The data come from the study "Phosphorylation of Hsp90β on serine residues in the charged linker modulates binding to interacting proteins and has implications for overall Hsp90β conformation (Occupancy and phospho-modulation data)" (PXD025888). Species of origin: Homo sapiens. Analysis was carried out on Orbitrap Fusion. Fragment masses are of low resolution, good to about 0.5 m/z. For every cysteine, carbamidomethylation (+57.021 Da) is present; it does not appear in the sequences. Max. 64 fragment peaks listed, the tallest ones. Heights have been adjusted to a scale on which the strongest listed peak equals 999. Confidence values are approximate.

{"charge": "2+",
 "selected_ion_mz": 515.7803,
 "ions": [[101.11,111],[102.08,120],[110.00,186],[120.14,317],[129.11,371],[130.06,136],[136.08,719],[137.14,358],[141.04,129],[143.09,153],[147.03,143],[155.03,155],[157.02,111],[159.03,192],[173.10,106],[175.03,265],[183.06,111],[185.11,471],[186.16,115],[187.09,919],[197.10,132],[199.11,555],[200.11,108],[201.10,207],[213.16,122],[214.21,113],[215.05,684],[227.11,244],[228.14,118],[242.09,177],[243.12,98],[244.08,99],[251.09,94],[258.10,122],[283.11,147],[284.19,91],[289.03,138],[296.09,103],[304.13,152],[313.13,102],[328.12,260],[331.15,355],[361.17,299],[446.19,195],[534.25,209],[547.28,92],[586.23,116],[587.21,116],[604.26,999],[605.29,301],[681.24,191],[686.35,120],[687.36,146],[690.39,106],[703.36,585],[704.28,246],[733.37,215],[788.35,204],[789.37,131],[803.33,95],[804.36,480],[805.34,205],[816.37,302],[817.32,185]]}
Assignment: DVLVGADSVR - high; or IIEAASNFR[Label:13C(6)15N(4)] - very low
Different peptides fit this precursor.
Molecular formula: C43H75N13O16; Theoretical neutral mass: 1029.5455 Da; Precursor mass error: +0.6 ppm; Cleavages seen: 6 of 9; Neutral mass: 1029.546 Da; Residues the ladder does not order: D1-V2, A6-D7, S8-V9
Labelled peaks, assuming the first: 157.02 is y1-H2O, 175.03 is y1, 187.09 is a2, 197.10 is b2-H2O, 215.05 is b2, 328.12 is b3, 361.17 is y3, 547.28 is y5, 586.23 is y6-H2O, 587.21 is y6-NH3, 604.26 is y6, 605.29 is y6 isotope, 703.36 is y7, 704.28 is y7 isotope, 816.37 is y8, 817.32 is y8 isotope